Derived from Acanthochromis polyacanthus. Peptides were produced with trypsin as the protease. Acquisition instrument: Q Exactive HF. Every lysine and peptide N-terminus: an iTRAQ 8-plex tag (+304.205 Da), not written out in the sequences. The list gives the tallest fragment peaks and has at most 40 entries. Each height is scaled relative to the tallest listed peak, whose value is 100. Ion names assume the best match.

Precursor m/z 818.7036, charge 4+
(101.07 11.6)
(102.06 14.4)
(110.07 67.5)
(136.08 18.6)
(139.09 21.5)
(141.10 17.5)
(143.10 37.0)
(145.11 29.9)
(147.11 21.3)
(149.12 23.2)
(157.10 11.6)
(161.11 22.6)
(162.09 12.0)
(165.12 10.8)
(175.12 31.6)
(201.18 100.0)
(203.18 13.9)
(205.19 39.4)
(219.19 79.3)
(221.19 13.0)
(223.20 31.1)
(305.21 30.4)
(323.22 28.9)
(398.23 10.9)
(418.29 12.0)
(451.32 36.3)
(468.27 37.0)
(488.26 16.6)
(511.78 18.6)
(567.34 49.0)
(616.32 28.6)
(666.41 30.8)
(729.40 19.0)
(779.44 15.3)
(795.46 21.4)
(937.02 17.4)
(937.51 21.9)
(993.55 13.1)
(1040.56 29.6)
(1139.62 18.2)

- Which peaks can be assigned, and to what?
  175.12 y1+
488.26 y5+
616.32 y6+
729.40 y7+
779.44 y12++
937.02 y15++
993.55 y16++
468.27 b1+
567.34 b2+
666.41 b3+
795.46 b4+
1040.56 b7+
1139.62 b8+
101.07 imm. Q
102.06 imm. E
110.07 imm. H
136.08 imm. Y
305.21 cleaved tag
937.51 y15++ 13C

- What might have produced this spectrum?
  YVVESTGVFLSIDKATSHIQGGAQR
Confidence in the match: 0.99
Close rivals: -

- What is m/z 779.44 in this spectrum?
  The ion observed at m/z 779.44 is y12++. It represents the last 12 residues (KATSHIQGGAQR), charge 2+.